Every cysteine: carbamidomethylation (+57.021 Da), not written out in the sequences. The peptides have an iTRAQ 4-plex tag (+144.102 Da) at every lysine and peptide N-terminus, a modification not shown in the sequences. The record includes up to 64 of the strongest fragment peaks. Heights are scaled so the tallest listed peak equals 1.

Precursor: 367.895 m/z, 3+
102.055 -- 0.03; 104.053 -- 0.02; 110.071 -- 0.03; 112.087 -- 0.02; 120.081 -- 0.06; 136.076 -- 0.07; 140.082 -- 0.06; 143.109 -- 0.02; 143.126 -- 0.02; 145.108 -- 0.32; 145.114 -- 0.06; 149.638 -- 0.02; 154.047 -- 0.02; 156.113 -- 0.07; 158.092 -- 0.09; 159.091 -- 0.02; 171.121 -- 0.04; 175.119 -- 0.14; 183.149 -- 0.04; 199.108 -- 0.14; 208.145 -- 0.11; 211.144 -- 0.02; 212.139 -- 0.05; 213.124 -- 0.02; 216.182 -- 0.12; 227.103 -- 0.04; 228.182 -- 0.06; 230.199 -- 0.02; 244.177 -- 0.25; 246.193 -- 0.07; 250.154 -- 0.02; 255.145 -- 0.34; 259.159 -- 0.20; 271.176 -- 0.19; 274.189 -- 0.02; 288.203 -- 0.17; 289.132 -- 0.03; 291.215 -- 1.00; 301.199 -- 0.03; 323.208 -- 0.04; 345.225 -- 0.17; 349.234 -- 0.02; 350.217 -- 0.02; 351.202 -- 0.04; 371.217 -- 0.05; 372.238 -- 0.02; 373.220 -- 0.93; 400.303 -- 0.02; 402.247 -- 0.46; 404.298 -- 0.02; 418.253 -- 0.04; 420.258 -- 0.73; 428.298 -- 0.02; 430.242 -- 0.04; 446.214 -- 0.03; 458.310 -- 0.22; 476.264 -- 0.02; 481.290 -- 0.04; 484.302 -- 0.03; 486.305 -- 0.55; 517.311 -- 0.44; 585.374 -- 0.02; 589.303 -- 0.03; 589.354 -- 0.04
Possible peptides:
* VELVPEK [0.95]
Modified residues: only the fixed ones
Elemental formula: C45[13C]6H88N10[15N]2O14
Calculated monoisotopic mass: 1100.6685 Da
Intensity explained: 70%
Backbone bonds with an ion: 6 of 6
Protein match: Epididymal-specific lipocalin-8 (Lcn8, Q924P3)
Position in protein: 25-31
Precursor neutral mass: 1100.663 Da
Residues the ladder does not order: none
Assignments:
102.055 imm E
145.108 intact tag
199.108 internal PE-CO
216.182 a_1
227.103 internal PE
244.177 b_1
250.154 y_3-H2O++
259.159 y_3++
274.189 y_1-NH3
291.215 y_1
345.225 a_2
373.220 b_2
402.247 y_2-H2O
420.258 y_2
458.310 a_3
486.305 b_3
517.311 y_3
585.374 b_4

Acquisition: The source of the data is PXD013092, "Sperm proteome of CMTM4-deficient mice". Sample organism: Mus musculus. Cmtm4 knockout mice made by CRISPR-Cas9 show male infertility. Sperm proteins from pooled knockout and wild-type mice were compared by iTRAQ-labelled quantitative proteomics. Sample details: material: sperm; itraq mix: Cmtm4 knockout and wild type. Cleaved with trypsin. MS used: Q Exactive.